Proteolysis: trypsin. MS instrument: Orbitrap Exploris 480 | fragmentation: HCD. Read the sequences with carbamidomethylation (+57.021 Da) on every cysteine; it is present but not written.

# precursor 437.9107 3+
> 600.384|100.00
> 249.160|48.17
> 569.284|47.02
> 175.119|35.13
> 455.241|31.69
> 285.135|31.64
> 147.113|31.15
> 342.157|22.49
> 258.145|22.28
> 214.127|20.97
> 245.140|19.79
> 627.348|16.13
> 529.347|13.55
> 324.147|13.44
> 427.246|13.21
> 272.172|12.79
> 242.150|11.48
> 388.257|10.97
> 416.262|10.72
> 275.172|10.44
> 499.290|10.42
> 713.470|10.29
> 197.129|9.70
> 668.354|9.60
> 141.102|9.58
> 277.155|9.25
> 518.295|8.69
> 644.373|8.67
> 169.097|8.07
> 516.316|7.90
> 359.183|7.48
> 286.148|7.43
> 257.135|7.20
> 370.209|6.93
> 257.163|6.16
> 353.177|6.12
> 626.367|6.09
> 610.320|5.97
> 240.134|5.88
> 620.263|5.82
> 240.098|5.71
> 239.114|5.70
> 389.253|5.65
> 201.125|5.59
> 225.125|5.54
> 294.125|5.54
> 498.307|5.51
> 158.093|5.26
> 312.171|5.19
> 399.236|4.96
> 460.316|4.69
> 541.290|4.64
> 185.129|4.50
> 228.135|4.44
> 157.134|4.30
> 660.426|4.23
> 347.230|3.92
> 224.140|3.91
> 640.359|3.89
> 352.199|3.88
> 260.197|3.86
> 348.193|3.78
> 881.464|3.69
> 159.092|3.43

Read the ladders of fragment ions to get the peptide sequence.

Since the precursor at m/z 437.9107 has charge 3+, its neutral mass is 1310.710 Da.

For the y series, read from the C-terminus and start from water plus a proton (19.018):
y1 147.113: +128.095 = K
y2 275.172: +128.059 = Q
y3 388.257: +113.085 = L/I
y4 516.316: +128.059 = Q
y5 644.373: +128.057 = Q
Final y -> MH+: 667.34 = an unread stretch

Reading from the N-terminal end, the b series starts at a proton (1.007):
b2 285.135: +284.128 = a gap that could be F + H
b3 342.157: +57.022 = G
b4 455.241: +113.084 = L/I
b5 569.284: +114.043 = N
b6 668.354: +99.070 = V

Combined: (284.128 Da)GLNVQQLQK. These steps give only the mass of each gap. Leu and Ile weigh the same, so both are written L.

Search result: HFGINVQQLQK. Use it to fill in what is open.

The gap of 284.128 is HF, calculated 284.127.
Its calculated mass is 1310.710 Da, and the precursor gives 1310.710.

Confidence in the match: 99%
Interpreted peaks: 147.113 y1, 257.163 y2-H2O, 258.145 y2-NH3, 275.172 y2, 285.135 b2, 324.147 b3-H2O, 342.157 b3, 370.209 int. QQL, 388.257 y3, 427.246 a4, 455.241 b4, 498.307 y4-H2O, 499.290 y4-NH3, 516.316 y4, 541.290 a5, 569.284 b5, 627.348 y5-NH3, 640.359 a6, 644.373 y5, 668.354 b6